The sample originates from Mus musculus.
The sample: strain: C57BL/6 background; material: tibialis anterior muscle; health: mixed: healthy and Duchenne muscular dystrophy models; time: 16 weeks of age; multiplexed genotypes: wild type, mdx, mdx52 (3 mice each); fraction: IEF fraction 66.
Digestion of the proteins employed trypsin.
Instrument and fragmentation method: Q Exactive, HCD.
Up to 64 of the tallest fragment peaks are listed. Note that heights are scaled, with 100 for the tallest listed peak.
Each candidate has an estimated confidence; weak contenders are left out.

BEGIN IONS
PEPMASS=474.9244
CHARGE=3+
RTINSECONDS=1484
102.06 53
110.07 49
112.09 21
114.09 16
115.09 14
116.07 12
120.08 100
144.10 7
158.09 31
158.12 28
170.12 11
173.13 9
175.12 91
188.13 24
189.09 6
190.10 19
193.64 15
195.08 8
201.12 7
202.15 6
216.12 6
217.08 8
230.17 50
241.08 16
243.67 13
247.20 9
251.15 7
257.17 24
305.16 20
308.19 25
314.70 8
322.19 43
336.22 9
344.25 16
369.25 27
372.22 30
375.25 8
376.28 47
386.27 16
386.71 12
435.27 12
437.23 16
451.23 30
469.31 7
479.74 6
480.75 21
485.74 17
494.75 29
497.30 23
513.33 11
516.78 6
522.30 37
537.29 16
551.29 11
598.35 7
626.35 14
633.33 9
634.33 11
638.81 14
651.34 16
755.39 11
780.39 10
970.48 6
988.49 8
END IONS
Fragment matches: 175.12: y1, 322.19: y2, 435.27: y3, 522.30: y4, 651.34: y5, 780.39: y6, 386.27: b1, 193.64: b1^2, 386.71: b4^2, 451.23: b5^2, 988.49: b6, 494.75: b6^2, 551.29: b7^2, 158.09: y1-NH3, 305.16: y2-NH3, 634.33: y5-NH3, 497.30: b2-NH3, 626.35: b3-NH3, 755.39: b4-NH3, 970.48: b6-H2O, 485.74: b6-H2O^2, 173.13: int. SL-CO, 189.09: int. ES-CO, 201.12: int. SL, 217.08: int. ES, 102.06: Imm-E, 112.09: Imm-R-NH3, 120.08: Imm-F, 230.17: cleaved tag
Peptide candidates:
#1 (+229.16)-RQEEESLFR (high, 99%)
Mass error: +3.4 ppm; Matched intensity: 56%; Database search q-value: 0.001; Protein: Kinesin-like protein KIF16B (Kif16b, B1AVY7); Residues: 695-703; Protein's organism: Mus musculus; Measured neutral mass: 1421.751 Da; Order taken from the database: Q2-E3